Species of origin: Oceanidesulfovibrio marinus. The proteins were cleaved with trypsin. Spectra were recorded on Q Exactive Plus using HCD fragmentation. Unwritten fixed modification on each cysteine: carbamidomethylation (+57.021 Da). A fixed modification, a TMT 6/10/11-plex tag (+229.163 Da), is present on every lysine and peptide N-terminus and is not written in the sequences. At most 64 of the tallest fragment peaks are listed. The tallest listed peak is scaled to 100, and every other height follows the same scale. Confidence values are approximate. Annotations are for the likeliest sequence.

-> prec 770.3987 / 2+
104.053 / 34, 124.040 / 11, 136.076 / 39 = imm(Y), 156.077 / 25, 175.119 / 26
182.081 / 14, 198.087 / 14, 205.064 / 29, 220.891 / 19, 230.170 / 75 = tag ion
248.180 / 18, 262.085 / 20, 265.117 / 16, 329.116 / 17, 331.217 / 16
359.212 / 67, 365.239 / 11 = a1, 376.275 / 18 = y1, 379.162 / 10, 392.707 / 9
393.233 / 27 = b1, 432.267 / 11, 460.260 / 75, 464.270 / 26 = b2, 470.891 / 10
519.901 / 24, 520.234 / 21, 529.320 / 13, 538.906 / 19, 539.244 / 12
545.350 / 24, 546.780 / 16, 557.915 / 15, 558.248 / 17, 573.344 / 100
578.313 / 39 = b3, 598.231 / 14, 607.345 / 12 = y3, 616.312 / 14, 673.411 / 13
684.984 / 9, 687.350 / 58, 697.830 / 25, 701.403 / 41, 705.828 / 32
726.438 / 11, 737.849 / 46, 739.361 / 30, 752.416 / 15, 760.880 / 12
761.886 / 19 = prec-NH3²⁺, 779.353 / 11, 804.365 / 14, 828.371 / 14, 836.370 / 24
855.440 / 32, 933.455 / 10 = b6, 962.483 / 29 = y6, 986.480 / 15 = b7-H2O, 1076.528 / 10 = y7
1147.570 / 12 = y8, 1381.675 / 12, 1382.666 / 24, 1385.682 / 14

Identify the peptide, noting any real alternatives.
1. YANPEEACK, 98%

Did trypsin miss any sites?
No, none.

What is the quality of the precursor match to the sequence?
Calculated m/z 770.3975 implies an error of +1.5 ppm.

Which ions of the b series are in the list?
b1, b2, b3 and b6.